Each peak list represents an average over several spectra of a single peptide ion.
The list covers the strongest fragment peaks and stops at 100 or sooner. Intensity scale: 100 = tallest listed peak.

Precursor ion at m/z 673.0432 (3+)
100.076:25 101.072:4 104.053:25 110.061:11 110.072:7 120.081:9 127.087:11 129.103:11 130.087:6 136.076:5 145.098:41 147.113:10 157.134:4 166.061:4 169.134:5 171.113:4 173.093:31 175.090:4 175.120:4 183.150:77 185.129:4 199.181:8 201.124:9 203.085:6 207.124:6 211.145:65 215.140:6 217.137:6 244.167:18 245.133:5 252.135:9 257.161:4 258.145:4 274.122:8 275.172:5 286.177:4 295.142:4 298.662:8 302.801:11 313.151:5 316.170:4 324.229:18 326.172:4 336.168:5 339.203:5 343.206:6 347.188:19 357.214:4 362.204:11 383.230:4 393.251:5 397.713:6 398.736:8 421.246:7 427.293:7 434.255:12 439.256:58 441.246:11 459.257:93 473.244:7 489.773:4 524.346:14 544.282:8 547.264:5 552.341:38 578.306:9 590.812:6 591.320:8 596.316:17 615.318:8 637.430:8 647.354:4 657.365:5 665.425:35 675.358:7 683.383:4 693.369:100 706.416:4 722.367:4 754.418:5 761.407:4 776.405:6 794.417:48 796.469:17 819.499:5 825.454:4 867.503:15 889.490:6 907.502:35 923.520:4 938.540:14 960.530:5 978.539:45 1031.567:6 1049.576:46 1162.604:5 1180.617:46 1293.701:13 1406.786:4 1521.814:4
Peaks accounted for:
* 147.113 = y1
* 275.172 = y2
* 362.204 = y3
* 459.257 = y4
* 596.316 = y5
* 298.662 = y5++
* 693.369 = y6
* 347.188 = y6++
* 794.417 = y7
* 397.713 = y7++
* 907.502 = y8
* 978.539 = y9
* 489.773 = y9++
* 1049.576 = y10
* 1180.617 = y11
* 590.812 = y11++
* 1293.701 = y12
* 647.354 = y12++
* 1406.786 = y13
* 1521.814 = y14
* 761.407 = y14++
* 173.093 = b2
* 383.230 = b4
* 129.103 = y1-H2O
* 130.087 = y1-NH3
* 257.161 = y2-H2O
* 258.145 = y2-NH3
* 441.246 = y4-H2O
* 578.306 = y5-H2O
* 675.358 = y6-H2O
* 776.405 = y7-H2O
* 889.490 = y8-H2O
* 960.530 = y9-H2O
* 1031.567 = y10-H2O
* 1162.604 = y11-H2O
* 252.135 = b3-H2O
* 706.416 = b7-H2O
* 819.499 = b8-H2O
* 145.098 = a2
* 157.134 = internal-AL-CO
* 175.090 = internal-MA-CO
* 183.150 = internal-PL-CO
* 185.129 = internal-AL
* 203.085 = internal-MA
* 211.145 = internal-PL
* 215.140 = internal-LT
* 217.137 = internal-IM-CO
* 245.133 = internal-IM
* 274.122 = internal-MAA
* 286.177 = internal-ALT
* 295.142 = internal-PSQ-H2O
* 313.151 = internal-PSQ
* 316.170 = internal-IMA
* 324.229 = internal-PLL
* 336.168 = internal-TPH
* 357.214 = internal-AALT
* 439.256 = internal-PLLD
* 473.244 = internal-DLIM
* 547.264 = internal-PHPSQ
* 552.341 = internal-PLLDL
* 665.425 = internal-PLLDLI
* 101.072 = Imm-Q
* 104.053 = Imm-M
* 110.072 = Imm-H
* 591.320 = y11++ isotope
Proposed peptide: ATPLLDLIMAALTPHPSQK
Conf.: almost certain
Chemical formula: C91H153N23O26S
Monoisotopic mass: 2016.1078 Da
Bond coverage: 16 of 18

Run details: The origin of the sample is Escherichia coli. Frag. method: HCD.